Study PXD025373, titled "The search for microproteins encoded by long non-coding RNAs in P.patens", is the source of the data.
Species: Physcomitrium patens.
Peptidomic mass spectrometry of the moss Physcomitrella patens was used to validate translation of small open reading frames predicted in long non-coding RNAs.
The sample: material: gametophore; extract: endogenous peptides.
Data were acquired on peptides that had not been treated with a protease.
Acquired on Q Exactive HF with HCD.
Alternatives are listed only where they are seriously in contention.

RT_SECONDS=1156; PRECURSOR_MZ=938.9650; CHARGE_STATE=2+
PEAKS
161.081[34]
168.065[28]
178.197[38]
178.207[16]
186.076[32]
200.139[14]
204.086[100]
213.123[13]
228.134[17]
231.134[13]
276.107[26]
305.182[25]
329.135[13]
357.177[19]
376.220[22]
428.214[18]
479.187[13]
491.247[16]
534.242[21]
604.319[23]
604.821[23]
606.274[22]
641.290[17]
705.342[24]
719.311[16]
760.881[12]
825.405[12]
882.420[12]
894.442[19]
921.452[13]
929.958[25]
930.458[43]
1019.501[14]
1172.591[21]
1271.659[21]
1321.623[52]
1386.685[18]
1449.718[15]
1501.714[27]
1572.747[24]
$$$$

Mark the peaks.
305.18 is y3, 376.22 is y4, 491.25 is y5, 606.27 is y6, 705.34 is y7, 1019.50 is y10, 1321.62 is y13, 1449.72 is y14, 760.88 is y15++, 825.41 is y16++, 882.42 is y17++, 228.13 is b2, 357.18 is b3, 428.21 is b4, 1172.59 is b11, 1271.66 is b12, 1386.69 is b13, 1501.71 is b14, 1572.75 is b15, 894.44 is b17++, 200.14 is a2, 929.96 is prec-H2O++, 930.46 is prec-NH3++

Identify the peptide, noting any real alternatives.
- INEAKSNTTNVVDDAKSA (99%)

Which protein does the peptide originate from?
Uncharacterized protein (LOC112272658, A0A2K1IX92), residues 206 to 223.